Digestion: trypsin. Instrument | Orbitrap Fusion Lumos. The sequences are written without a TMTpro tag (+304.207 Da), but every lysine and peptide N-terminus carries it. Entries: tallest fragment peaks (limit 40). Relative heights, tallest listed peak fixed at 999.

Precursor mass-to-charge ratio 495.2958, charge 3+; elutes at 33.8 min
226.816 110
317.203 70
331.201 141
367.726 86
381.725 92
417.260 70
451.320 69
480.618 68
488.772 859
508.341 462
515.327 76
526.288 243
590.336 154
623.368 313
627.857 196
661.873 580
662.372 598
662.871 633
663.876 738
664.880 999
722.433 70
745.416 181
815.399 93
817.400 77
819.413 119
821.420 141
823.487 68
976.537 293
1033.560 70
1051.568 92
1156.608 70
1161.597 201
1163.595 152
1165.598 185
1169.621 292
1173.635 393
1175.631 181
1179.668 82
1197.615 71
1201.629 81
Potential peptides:
1. RAETVDGK | 99%
Molecular formula: C51[13C]14H112N14[15N]4O20; Mass error: +0.3 ppm; Explained intensity: 28%; Cleavages seen: 5 of 7; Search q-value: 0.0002; Observed mass: 1482.866 Da; Stretches of unproven order: R1-E3
Assignments: b3++ = 331.201 | b4++ = 381.725 | y1+ = 451.320 | b6++ = 488.772 | y2+ = 508.341 | b2-NH3+ = 515.327 | y3+ = 623.368 | y4+ = 722.433 | b4-NH3+ = 745.416 | y5+ = 823.487 | b6+ = 976.537 | b7+ = 1033.560